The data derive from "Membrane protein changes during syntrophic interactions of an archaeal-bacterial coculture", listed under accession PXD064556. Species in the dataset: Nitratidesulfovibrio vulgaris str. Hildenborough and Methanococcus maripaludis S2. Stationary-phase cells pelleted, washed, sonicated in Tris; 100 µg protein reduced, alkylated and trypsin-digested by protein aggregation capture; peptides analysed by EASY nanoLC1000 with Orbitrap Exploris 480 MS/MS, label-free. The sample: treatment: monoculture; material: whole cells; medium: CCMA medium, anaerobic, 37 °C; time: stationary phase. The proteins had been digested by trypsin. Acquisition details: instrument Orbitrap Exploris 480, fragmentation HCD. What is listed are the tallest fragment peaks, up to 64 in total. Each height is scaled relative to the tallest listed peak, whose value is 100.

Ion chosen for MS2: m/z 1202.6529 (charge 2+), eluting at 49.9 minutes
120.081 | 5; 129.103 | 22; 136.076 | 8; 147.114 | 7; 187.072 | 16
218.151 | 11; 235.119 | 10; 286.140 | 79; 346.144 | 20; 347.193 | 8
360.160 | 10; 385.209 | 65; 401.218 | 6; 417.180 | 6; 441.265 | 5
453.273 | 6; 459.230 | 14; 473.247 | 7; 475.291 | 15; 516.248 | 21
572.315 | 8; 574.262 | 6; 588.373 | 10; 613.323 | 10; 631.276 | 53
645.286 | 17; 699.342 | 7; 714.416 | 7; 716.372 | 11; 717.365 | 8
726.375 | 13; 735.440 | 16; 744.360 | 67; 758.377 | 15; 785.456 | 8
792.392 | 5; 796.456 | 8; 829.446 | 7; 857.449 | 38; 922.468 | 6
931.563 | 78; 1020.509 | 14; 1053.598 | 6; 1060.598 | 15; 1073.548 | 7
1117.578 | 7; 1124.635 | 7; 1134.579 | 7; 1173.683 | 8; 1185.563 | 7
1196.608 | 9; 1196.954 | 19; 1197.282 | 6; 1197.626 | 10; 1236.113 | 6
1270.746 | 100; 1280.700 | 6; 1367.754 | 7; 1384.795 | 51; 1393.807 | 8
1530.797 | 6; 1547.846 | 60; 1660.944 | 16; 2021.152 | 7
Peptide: DAVVMDLIYNPLEPVFLKEAK, 99%
Formula: C112H178N24O32S
Monoisotopic mass: 2403.2760 Da
Mass error: +6.4 ppm
Backbone bonds with an ion: 18 of 20
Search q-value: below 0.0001
Residues the ladder does not order: D1-A2, P14-V15
Peaks accounted for:
120.081 | 5 immonium F; 129.103 | 22 y_1-18; 136.076 | 8 immonium Y; 147.114 | 7 y_1; 187.072 | 16 b_2
218.151 | 11 y_2; 235.119 | 10 none; 286.140 | 79 b_3; 346.144 | 20 internal VMD; 347.193 | 8 y_3
360.160 | 10 internal MDL; 385.209 | 65 b_4; 401.218 | 6 none; 417.180 | 6 none; 441.265 | 5 none
453.273 | 6 none; 459.230 | 14 internal VMDL; 473.247 | 7 internal MDLI; 475.291 | 15 y_4; 516.248 | 21 b_5
572.315 | 8 none; 574.262 | 6 none; 588.373 | 10 y_5; 613.323 | 10 none; 631.276 | 53 b_6
645.286 | 17 none; 699.342 | 7 none; 714.416 | 7 internal PVFLKE; 716.372 | 11 none; 717.365 | 8 none
726.375 | 13 none; 735.440 | 16 y_6; 744.360 | 67 b_7; 758.377 | 15 none; 785.456 | 8 none
792.392 | 5 none; 796.456 | 8 none; 829.446 | 7 a_8; 857.449 | 38 b_8; 922.468 | 6 none
931.563 | 78 y_8; 1020.509 | 14 b_9; 1053.598 | 6 none; 1060.598 | 15 y_9; 1073.548 | 7 none
1117.578 | 7 none; 1124.635 | 7 none; 1134.579 | 7 none; 1173.683 | 8 y_10; 1185.563 | 7 none
1196.608 | 9 none; 1196.954 | 19 none; 1197.282 | 6 none; 1197.626 | 10 none; 1236.113 | 6 none
1270.746 | 100 y_11; 1280.700 | 6 none; 1367.754 | 7 y_12-17; 1384.795 | 51 y_12; 1393.807 | 8 none
1530.797 | 6 none; 1547.846 | 60 y_13; 1660.944 | 16 y_14; 2021.152 | 7 none